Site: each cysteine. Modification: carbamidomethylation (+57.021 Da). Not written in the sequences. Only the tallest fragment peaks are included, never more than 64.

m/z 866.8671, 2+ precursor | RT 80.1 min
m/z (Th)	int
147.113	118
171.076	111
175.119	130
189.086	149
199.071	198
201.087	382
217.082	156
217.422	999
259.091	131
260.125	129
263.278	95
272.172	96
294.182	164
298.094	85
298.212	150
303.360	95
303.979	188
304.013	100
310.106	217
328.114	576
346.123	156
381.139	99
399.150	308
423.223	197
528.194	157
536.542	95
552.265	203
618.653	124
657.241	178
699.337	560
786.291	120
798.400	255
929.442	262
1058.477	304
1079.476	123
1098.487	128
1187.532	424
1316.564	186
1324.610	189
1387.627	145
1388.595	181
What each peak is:
147.113	y1 +K
294.182	y2 +F
423.223	y3 +E
552.265	y4 +E
699.337	y5 +F
798.400	y6 +V
929.442	y7 +M
1058.477	y8 +E
1187.532	y9 +E
1316.564	y10 +E
1387.627	y11 +A
217.082	b2 +ES
346.123	b3 +E
199.071	b2-H2O
328.114	b3-H2O
399.150	b4-H2O
528.194	b5-H2O
657.241	b6-H2O
786.291	b7-H2O
189.086	a2
201.087	int(EA)
259.091	int(EE)
Top hit: ESEAEEEMVFEEFK
Assignment confidence: 0.99
Molecular formula: C75H109N15O30S; Error: +0.6 ppm; Explained intensity: 62%; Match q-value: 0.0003; Protein: S-arrestin (saga, Q6NUV2); Neutral mass: 1731.720 Da

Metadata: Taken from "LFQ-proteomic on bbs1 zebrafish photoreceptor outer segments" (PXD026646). Species sampled: Danio rerio. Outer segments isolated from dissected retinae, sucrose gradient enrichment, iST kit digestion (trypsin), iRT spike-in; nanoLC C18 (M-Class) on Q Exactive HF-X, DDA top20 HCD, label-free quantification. Recorded for this sample: material: photoreceptor outer segments (retina); genotype: wild type sibling; time: adult, 5 months; extract: sucrose gradient enriched outer segments. The protease here was trypsin. Precursor fragmentation: HCD.